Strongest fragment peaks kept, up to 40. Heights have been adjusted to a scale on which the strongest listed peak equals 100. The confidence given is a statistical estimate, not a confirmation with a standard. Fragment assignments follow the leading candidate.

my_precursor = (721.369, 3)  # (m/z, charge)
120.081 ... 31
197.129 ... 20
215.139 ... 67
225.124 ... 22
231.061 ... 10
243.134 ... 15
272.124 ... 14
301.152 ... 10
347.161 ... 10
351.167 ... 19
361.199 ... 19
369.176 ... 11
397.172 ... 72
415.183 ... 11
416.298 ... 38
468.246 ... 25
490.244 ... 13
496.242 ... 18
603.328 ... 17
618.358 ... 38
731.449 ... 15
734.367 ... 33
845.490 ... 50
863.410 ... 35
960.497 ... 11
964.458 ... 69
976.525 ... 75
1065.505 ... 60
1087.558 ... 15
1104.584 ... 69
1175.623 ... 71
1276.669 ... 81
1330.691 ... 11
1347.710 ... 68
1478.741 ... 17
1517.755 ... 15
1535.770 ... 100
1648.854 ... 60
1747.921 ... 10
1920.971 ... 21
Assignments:
215.14: a2
225.12: b2-H2O
243.13: b2
272.12: int. GDV
301.15: int. TAQ
397.17: b4-H2O
415.18: b4
416.30: y3
496.24: b5-H2O
618.36: y5
731.45: y6
845.49: y7
960.50: y18^2
976.53: y8
1087.56: y9-NH3
1104.58: y9
1175.62: y10
1276.67: y11
1330.69: y12-NH3
1347.71: y12
1478.74: y13
1517.76: y14-H2O
1535.77: y14
1648.85: y15
1747.92: y16
Sequence: ELGDVLGMATAQMNISDLRK
Chance of being right: 99%
Alternative assignments: nothing close
Modified residues: none
Elemental formula: C90H156N26O31S2
Share of listed intensity explained: 71%
Backbone bonds with an ion: 14 of 19
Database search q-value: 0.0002
Species: Trichoplusia ni

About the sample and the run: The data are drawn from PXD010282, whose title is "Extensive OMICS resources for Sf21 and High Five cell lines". Species in the dataset: Spodoptera frugiperda and Trichoplusia ni. Conditions of this sample: strain: High Five; material: cells; extract: tryptic peptides, high pH reversed-phase prefractionated; method: MaxQuant Andromeda peak list, HCD FTMS. The protein sample was treated with trypsin for digestion. Multiply charged fragments may be listed at their singly charged m/z, since the data were charge-deconvoluted.